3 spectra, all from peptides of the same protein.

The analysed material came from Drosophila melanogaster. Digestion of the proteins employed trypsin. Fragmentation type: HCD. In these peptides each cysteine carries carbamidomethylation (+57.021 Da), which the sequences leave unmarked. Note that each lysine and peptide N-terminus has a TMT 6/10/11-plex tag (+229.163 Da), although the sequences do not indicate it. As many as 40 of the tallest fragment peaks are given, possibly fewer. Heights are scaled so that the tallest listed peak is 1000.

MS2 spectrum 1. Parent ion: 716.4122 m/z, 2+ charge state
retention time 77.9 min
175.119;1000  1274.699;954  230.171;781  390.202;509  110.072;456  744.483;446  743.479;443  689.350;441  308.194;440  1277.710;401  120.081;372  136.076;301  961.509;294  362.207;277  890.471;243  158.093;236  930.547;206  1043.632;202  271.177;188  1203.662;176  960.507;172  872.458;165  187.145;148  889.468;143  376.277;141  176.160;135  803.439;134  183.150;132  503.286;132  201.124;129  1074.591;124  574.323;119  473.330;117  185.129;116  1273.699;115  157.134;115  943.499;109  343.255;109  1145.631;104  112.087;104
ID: CIADLSALALR
Probability correct: 99%
Explained peaks: 175.119 is y_1, 743.479 is y_7, 390.202 is b_1, 503.286 is b_2, 574.323 is b_3, 689.350 is b_4, 889.468 is b_6, 960.507 is b_7, 158.093 is y_1-17, 271.177 is y_2-17, 362.207 is a_1, 112.087 is immonium R-17, 230.171 is tag ion

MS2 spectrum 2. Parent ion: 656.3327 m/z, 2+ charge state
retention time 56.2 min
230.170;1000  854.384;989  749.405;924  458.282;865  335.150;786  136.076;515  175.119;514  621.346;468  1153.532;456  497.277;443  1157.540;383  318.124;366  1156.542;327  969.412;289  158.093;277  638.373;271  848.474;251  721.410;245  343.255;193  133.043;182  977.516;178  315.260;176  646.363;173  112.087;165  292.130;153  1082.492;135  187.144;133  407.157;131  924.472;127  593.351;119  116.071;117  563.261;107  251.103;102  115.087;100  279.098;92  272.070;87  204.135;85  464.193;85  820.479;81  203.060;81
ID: LDYQVECR
Probability correct: 99%
Explained peaks: 175.119 is y_1, 335.150 is y_2, 464.193 is y_3, 563.261 is y_4, 854.384 is y_6, 969.412 is y_7, 343.255 is b_1, 458.282 is b_2, 621.346 is b_3, 749.405 is b_4, 848.474 is b_5, 977.516 is b_6, 158.093 is y_1-17, 318.124 is y_2-17, 315.260 is a_1, 593.351 is a_3, 721.410 is a_4, 820.479 is a_5, 251.103 is internal-DY-28, 279.098 is internal-DY, 292.130 is internal-YQ, 407.157 is internal-DYQ, 112.087 is immonium R-17, 133.043 is immonium C(cam), 136.076 is immonium Y, 230.170 is tag ion

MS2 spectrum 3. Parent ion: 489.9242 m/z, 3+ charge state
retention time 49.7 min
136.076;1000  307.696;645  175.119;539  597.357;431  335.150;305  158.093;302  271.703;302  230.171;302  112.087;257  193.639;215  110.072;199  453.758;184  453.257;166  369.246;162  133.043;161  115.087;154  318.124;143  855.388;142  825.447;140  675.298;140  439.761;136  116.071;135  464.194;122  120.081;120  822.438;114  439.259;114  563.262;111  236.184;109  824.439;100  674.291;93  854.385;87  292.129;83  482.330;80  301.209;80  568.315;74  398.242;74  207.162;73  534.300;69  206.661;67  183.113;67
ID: RLDYQVECR
Probability correct: 99%
Explained peaks: 175.119 is y_1, 335.150 is y_2, 464.194 is y_3, 563.262 is y_4, 854.385 is y_6, 193.639 is b_1^2, 307.696 is b_3^2, 453.257 is b_5^2, 158.093 is y_1-17, 318.124 is y_2-17, 674.291 is y_5-17, 482.330 is b_2-17, 597.357 is b_3-17, 292.129 is internal-YQ, 112.087 is immonium R-17, 133.043 is immonium C(cam), 136.076 is immonium Y, 230.171 is tag ion, 453.758 is b_5^2+i

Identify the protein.
ATP synthase subunit b, mitochondrial (ATPsynB, Q94516).

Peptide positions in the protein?
RLDYQVECR (186-194), LDYQVECR (187-194), CIADLSALALR (229-239).

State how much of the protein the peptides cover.
20 of its 243 residues (8%).